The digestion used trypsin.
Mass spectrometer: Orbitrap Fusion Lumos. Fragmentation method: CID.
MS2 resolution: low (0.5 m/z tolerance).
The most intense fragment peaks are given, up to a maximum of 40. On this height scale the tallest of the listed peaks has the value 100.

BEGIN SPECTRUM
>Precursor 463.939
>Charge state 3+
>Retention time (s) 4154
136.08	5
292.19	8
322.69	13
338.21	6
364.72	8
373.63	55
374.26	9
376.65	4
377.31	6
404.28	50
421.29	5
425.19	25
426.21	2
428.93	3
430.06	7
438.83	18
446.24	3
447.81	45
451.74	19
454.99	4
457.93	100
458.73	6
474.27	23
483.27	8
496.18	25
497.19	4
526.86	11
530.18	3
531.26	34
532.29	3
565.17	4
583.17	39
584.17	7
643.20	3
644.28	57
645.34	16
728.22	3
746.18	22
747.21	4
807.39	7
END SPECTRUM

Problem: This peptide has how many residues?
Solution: A total of 9 residues.

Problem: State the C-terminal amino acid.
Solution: Arginine, i.e. R.

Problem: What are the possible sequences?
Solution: (tmtpro)-LLIYSASYR (prob. 0.99)

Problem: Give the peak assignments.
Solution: 136.08 -> imm. Y; 292.19 -> y5++; 322.69 -> b3++; 338.21 -> y2+; 364.72 -> y6-H2O++; 373.63 -> y6++; 404.28 -> b4++; 421.29 -> y7-H2O++; 425.19 -> y3+; 426.21 -> y3+ isotope; 430.06 -> y7++; 438.83 -> b5-H2O++; 447.81 -> b5++; 457.93 -> prec-H2O+++; 474.27 -> b6-H2O++; 483.27 -> b6++; 496.18 -> y4+; 497.19 -> y4+ isotope; 526.86 -> b7++; 531.26 -> b2+; 532.29 -> b2+ isotope; 565.17 -> y5-H2O+; 583.17 -> y5+; 584.17 -> y5+ isotope; 644.28 -> b3+; 645.34 -> b3+ isotope; 728.22 -> y6-H2O+; 746.18 -> y6+; 747.21 -> y6+ isotope; 807.39 -> b4+